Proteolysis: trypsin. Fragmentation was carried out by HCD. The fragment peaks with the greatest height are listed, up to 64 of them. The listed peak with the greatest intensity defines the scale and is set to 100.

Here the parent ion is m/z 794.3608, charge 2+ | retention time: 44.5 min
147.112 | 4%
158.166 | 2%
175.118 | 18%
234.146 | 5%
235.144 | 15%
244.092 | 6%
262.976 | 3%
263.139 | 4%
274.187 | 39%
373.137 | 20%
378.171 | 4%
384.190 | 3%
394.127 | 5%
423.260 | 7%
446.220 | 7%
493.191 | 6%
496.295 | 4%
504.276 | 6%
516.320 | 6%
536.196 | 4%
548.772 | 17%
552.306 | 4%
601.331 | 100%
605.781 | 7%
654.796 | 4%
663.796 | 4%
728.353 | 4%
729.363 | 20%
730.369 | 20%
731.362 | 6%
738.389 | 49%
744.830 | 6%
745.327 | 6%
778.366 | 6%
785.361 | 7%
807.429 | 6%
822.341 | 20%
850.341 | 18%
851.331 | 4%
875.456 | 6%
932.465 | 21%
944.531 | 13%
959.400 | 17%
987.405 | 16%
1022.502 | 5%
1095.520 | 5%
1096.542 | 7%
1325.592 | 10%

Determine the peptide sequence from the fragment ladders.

Taking the precursor at m/z 794.3608 with its charge of 2+, we get a neutral mass of 1586.707 Da.

The y series is read from the C-terminus and starts from water plus a proton (19.018):
y1 175.118: +156.100 = R
y2 274.187: +99.069 = V
y4 504.276: +230.089 = perhaps E + T, or M + V (order unknown)
y5 601.331: +97.055 = P
y6 738.389: +137.058 = H
y7 875.456: +137.067 = H
y8 932.465: +57.009 = G
y9 1095.520: +163.055 = Y
y11 1325.592: +230.072 = perhaps D + D, or E + T (order unknown)
From the last y ion to the whole peptide (MH+): 262.12 = perhaps V + Y (order unknown)

b ions: N-terminus first, starting mass one proton (1.007):
b2 263.139: +262.132 = perhaps V + Y (order unknown)
b3 378.171: +115.032 = D
b4 493.191: +115.020 = D
b? 850.341: +357.150 = a stretch that the mass alone does not identify
b? 987.405: +137.064 = H

Result: {262.132}DDYGHHP{230.089}VR, incomplete where a mass is shown.

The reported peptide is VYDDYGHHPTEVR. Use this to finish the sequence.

VY weighs 262.132, for the gap of 262.132.
TE weighs 230.090, for the gap of 230.089.
Total: 1586.711 Da calculated, 1586.707 Da from the precursor.

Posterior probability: 99%
Peak identities: 175.118 (y_1); 235.144 (a_2); 263.139 (b_2); 274.187 (y_2); 378.171 (b_3); 394.127 (YDD internal); 493.191 (b_4); 504.276 (y_4); 601.331 (y_5); 605.781 (y_10++); 654.796 (y_11-NH3++); 738.389 (y_6); 744.830 (y_12++); 745.327 (y_12++ isotope); 785.361 (precursor-H2O++); 822.341 (a_7); 850.341 (b_7); 875.456 (y_7); 932.465 (y_8); 959.400 (a_8); 987.405 (b_8); 1095.520 (y_9); 1325.592 (y_11)